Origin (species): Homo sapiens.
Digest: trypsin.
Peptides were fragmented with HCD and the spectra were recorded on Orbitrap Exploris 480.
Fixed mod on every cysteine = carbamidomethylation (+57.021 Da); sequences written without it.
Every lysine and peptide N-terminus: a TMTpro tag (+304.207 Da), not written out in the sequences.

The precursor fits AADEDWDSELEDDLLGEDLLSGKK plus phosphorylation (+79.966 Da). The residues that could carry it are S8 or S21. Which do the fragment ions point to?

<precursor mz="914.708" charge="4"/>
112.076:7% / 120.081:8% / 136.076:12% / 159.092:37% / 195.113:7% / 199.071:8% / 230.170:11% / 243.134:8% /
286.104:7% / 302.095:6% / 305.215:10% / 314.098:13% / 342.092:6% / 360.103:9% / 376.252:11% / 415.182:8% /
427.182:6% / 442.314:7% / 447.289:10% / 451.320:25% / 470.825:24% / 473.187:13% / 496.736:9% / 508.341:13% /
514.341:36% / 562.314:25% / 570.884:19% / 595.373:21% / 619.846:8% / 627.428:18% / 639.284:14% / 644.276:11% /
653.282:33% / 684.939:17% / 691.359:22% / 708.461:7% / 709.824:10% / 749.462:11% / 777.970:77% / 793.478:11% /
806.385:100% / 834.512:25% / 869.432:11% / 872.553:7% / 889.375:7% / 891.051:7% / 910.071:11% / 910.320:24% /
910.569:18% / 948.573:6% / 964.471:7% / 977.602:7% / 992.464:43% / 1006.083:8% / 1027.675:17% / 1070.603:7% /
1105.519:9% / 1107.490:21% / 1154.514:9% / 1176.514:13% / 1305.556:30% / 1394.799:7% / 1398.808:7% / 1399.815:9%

The answer is S8, corresponding to AADEDWDS[Phospho]ELEDDLLGEDLLSGKK. Agreement with y4^2+ at 514.341, y9^2+ at 777.970 and y10^2+ at 834.512 is found for S8 but not for S21.

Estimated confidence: 0.99
Labelled peaks:
159.092	immonium W
243.134	int EL
305.215	whole tag
342.092	int DED-H2O
360.103	int DED
376.252	b1
415.182	int LGED
442.314	y2^2+
447.289	b2
451.320	y1
470.825	y3^2+
473.187	int LEDD
514.341	y4^2+
562.314	b3
570.884	y5^2+
627.428	y6^2+
684.939	y7^2+
691.359	b4
749.462	y8^2+
777.970	y9^2+
806.385	b5
834.512	y10^2+
891.051	y11^2+
948.573	y12^2+
964.471	a6
992.464	b6
1006.083	y13^2+
1027.675	y4
1070.603	y14^2+
1107.490	b7
1176.514	b8-H3PO4
1305.556	b9-H3PO4